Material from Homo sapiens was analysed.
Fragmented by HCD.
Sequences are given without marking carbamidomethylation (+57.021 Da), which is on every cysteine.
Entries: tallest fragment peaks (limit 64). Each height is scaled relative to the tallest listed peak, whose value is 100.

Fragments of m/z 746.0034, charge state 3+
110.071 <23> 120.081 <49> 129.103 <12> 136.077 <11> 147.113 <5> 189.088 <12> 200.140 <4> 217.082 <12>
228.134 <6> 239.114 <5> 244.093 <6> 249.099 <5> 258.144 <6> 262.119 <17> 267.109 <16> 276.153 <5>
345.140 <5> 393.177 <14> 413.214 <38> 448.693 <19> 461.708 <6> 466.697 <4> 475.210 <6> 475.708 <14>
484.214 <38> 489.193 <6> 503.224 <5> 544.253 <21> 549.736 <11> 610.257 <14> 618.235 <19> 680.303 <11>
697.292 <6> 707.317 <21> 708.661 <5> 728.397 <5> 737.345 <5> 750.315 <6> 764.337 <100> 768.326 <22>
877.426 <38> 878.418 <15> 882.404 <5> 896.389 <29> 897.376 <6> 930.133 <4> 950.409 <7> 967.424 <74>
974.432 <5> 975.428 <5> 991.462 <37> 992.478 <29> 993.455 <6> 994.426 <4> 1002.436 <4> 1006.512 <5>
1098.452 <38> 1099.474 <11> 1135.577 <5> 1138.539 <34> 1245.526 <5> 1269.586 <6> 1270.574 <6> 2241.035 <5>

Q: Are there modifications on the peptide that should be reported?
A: No, none.

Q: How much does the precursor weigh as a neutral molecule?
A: The calculation (m/z − 1.00728) × 3 returns 2234.988 Da.

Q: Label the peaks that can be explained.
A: y6 (764.337); b9 (967.424); immonium F (120.081); b9^2 (484.214); y3 (413.214); b10 (1098.452); y7 (877.426); y8 (991.462); y9 (1138.539); b8 (896.389); immonium H (110.071); b7 (768.326); y5 (707.317); y4 (544.253); b8^2 (448.693); int. FN (262.119); int. HE (267.109); b9-17^2 (475.708); b5 (610.257); a2 (189.088); b2 (217.082); y1-18 (129.103); b10^2 (549.736); immonium Y (136.077); b12^2 (680.303); b9-17 (950.409); b6 (697.292); int. GYMH (489.193); b7-18 (750.315); b9-18^2 (475.210); int. NL (228.134); y2-18 (258.144); y10 (1269.586); int. HE-28 (239.114); y8-17+i (975.428); y1 (147.113); y8-17 (974.432); y2 (276.153); b11 (1245.526); b3 (345.140); int. HE-18 (249.099); y15^2 (882.404); int. NL-28 (200.140)

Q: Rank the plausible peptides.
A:
1. SEQQHSAQAMFNLGYMHEK (99%)

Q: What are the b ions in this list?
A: b2, b3, b5, b6, b7, b8, b9, b10, b11 and b12.

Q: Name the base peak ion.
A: For m/z 764.337, the assignment is y6: the last 6 residues (GYMHEK), charge 1+.

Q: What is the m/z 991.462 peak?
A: That peak, m/z 991.462, is y8: the last 8 residues (NLGYMHEK), charge 1+.